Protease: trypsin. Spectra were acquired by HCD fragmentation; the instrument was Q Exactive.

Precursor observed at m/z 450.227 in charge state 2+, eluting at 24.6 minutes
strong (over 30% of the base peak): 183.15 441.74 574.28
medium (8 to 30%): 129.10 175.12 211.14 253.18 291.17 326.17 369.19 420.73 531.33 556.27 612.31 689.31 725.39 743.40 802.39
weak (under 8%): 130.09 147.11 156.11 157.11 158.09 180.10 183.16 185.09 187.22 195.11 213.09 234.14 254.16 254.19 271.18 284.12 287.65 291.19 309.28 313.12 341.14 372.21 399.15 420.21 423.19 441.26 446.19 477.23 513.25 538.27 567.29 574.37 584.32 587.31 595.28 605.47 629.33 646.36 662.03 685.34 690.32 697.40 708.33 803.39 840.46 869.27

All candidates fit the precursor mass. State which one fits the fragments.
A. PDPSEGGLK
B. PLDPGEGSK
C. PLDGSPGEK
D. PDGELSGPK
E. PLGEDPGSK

B

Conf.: almost certain
Peak identities: y1-H2O (129.10), y1-NH3 (130.09), y1 (147.11), a2 (183.15), internal DP-CO (185.09), b2 (211.14), internal DP (213.09), y2 (234.14), internal PGE (284.12), y6^2 (287.65), y3 (291.17), b3 (326.17), internal PGEG (341.14), internal DPGE (399.15), y4 (420.21), y5 (477.23), y6-H2O (556.27), y6 (574.28), y7 (689.31), y8 (802.39)